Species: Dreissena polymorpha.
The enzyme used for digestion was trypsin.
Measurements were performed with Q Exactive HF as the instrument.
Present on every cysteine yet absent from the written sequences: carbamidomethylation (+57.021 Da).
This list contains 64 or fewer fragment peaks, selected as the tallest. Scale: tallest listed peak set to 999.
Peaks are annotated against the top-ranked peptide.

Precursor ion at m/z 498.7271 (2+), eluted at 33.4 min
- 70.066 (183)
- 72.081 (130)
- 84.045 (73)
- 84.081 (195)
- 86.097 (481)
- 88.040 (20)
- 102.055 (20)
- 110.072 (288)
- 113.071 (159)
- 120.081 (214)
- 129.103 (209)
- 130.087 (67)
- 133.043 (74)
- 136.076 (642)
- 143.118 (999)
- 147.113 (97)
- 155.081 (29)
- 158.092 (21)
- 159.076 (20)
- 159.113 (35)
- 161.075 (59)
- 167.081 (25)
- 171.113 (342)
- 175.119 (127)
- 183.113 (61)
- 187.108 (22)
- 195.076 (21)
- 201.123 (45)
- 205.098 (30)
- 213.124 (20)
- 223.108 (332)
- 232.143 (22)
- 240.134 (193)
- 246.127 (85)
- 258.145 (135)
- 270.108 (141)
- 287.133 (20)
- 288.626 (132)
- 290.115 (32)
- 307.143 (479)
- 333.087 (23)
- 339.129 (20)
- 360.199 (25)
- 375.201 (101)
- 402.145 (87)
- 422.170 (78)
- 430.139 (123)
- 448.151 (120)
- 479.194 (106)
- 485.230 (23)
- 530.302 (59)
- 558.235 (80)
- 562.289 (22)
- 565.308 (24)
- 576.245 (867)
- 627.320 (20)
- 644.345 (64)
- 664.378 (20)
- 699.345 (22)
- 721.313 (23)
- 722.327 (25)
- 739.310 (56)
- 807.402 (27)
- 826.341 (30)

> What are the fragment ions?
147.113 is y1, 307.143 is y2, 422.170 is y3, 479.194 is y4, 576.245 is y5, 288.626 is y5(2+), 739.310 is y6, 826.341 is y7, 171.113 is b2, 258.145 is b3, 129.103 is y1-H2O, 130.087 is y1-NH3, 290.115 is y2-NH3, 558.235 is y5-H2O, 240.134 is b3-H2O, 143.118 is a2, 155.081 is int. PG, 183.113 is int. LS-H2O, 201.123 is int. LS, 270.108 is int. PGD, 333.087 is int. GDC, 430.139 is int. PGDC, 70.066 is imm. P, 84.081 is imm. K-NH3, 86.097 is imm. L/I, 88.040 is imm. D, 133.043 is imm. C(cam), 136.076 is imm. Y

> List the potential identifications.
GLSYPGDCK
P(correct): 0.99